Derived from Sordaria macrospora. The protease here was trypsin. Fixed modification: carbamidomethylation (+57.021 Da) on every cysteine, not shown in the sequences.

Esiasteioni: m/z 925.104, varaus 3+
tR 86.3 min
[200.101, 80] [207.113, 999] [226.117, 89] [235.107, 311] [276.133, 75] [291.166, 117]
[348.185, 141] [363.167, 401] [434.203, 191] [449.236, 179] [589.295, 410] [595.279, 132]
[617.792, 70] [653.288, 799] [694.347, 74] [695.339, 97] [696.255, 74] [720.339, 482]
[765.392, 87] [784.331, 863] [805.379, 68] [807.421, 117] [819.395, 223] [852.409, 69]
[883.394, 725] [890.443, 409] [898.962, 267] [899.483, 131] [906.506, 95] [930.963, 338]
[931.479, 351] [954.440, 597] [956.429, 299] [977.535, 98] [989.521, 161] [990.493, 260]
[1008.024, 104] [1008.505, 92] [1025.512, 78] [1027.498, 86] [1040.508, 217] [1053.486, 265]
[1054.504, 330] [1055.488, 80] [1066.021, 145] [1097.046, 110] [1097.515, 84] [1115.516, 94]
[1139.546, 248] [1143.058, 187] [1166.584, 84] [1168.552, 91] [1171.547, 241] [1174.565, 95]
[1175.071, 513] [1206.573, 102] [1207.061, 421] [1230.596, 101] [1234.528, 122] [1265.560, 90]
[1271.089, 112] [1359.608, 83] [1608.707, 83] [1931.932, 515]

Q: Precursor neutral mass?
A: Neutral mass: 2772.290 Da; formula: (m/z − 1.00728) × 3.

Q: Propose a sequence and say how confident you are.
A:
  SFQAM[+15.9949]DFAPRPEDVIVAVMGM[+15.9949]TGSGK, probability 98%

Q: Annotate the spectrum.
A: y3 (291.166); y4 (348.185); y5 (449.236); y7 (653.288); y8 (784.331); y9 (883.394); y10 (954.440); y11 (1053.486); y12 (1166.584); y21++ (1097.046); b2 (235.107); b3 (363.167); b4 (434.203); b6 (696.255); y7-CH4SO (589.295); y9-CH4SO (819.395); y10-CH4SO (890.443); a2 (207.113); PRPED internal (595.279); PRPEDV internal (694.347)

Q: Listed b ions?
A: b2, b3, b4 and b6.

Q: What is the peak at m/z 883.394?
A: m/z 883.394 represents y9, namely the last 9 residues (VMGMTGSGK), charge 1+.

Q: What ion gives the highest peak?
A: Assignment for m/z 207.113: a2, i.e. the first 2 residues (SF), charge 1+, minus CO.